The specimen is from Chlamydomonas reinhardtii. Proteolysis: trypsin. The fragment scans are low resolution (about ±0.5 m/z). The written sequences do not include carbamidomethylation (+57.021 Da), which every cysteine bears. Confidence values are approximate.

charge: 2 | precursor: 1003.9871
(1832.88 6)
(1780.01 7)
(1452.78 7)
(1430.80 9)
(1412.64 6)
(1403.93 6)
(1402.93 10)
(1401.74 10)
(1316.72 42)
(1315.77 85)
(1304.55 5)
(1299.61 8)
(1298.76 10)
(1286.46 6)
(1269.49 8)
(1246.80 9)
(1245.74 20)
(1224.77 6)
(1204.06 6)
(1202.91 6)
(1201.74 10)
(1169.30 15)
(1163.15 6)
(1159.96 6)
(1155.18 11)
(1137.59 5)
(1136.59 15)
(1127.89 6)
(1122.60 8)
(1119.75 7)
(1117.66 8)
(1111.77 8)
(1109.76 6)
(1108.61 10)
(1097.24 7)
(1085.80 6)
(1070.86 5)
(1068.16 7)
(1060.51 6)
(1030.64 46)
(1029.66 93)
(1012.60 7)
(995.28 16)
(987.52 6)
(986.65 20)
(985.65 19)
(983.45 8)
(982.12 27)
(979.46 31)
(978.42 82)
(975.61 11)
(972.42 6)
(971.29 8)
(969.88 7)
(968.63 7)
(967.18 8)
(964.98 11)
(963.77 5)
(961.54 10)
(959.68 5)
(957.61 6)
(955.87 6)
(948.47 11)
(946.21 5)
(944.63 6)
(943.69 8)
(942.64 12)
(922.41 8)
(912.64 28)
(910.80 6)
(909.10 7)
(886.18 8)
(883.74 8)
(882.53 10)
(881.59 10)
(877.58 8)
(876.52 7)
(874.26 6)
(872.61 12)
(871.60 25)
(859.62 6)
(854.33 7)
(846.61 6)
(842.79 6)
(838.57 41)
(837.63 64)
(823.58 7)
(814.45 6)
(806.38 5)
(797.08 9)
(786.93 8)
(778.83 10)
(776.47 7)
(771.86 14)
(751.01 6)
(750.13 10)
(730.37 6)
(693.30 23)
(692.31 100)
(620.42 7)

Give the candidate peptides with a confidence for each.
1) ARWYDNGDSAPVTASLQR | 0.99

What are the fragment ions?
b5	692.31
b5 13C	693.30
b6	806.38
y8	871.60
y8 13C	872.61
y16-H2O 2+	881.59
y9	942.64
y9 13C	943.69
b8-NH3	961.54
y17 2+	968.63
b8	978.42
b8 13C	979.46
parent-H2O 2+	995.28
y10-NH3	1012.60
y10	1029.66
y10 13C	1030.64
a10	1108.61
b10	1136.59
b10 13C	1137.59
y12	1201.74
y12 13C	1202.91
y13-NH3	1298.76
y13-NH3 13C	1299.61
y13	1315.77
y13 13C	1316.72
y14	1430.80
y16	1780.01
b17	1832.88

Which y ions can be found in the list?
y8, y9, y10, y12, y13, y14, y16 and y17.

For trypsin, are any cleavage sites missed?
Number missed: 1, directly after R2.